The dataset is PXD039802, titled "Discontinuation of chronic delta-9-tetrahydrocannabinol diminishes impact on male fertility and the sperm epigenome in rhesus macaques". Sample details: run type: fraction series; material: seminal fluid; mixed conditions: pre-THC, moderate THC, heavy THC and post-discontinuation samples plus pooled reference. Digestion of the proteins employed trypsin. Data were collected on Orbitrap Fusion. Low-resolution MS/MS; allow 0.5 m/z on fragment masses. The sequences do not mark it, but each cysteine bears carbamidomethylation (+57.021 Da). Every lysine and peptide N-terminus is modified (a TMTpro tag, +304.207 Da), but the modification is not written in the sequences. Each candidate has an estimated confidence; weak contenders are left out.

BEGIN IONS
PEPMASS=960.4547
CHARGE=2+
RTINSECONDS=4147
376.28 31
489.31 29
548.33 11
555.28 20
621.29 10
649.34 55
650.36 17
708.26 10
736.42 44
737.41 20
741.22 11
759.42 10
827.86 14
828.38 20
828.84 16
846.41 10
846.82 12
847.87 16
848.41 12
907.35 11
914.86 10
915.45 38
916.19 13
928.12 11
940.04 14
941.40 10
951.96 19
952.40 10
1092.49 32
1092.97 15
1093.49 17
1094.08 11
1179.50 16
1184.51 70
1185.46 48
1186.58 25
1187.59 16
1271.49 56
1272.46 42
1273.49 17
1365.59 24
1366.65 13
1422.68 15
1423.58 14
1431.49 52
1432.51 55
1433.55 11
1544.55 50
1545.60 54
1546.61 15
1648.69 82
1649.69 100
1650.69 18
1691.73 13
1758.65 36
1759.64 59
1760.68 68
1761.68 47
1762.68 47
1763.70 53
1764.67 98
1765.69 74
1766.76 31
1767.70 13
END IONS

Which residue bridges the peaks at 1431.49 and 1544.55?
With a residue mass of 113.08, leucine or isoleucine (L/I) matches the gap of 113.06.

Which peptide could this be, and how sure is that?
1) ALCSPEGCWGPEPR [99%]

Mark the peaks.
555.28  y5
741.22  y6
1184.51  y10
1271.49  y11
1431.49  y12
1544.55  y13
376.28  b1
489.31  b2
649.34  b3
736.42  b4
1179.50  b8
1365.59  b9
1422.68  b10
1648.69  b12
941.40  y8-NH3
621.29  a3
952.40  precursor-NH3²⁺
650.36  b3 isotope
737.41  b4 isotope
1185.46  y10 isotope
1272.46  y11 isotope
1366.65  b9 isotope
1423.58  b10 isotope
1432.51  y12 isotope
1545.60  y13 isotope
1649.69  b12 isotope

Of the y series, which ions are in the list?
y5, y6, y10, y11, y12 and y13.

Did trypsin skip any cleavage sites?
No site was missed.